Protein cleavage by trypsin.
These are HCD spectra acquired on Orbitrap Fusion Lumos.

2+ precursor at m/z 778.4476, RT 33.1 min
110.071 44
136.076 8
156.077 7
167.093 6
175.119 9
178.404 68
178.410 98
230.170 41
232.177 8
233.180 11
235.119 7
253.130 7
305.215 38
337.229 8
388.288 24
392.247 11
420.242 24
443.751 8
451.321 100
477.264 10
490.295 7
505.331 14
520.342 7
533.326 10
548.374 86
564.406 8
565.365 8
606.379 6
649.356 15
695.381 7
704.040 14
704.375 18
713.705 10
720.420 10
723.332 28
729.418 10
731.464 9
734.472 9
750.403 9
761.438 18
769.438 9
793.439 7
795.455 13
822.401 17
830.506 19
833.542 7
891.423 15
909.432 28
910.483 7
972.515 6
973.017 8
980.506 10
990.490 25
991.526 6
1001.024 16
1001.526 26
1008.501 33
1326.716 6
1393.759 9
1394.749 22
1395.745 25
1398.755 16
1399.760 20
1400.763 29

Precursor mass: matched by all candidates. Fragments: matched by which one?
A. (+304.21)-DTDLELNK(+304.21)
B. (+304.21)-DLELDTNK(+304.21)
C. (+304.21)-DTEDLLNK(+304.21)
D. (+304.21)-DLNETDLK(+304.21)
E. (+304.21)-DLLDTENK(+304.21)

(+304.21)-DLLDTENK(+304.21) (E).

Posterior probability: 0.99
Peaks accounted for: 305.215 (intact tag) | 392.247 (a1) | 420.242 (b1) | 451.321 (y1) | 505.331 (a2) | 533.326 (b2) | 565.365 (y2) | 761.438 (b4) | 769.438 (precursor-H2O 2+) | 795.455 (y4) | 910.483 (y5) | 991.526 (b6)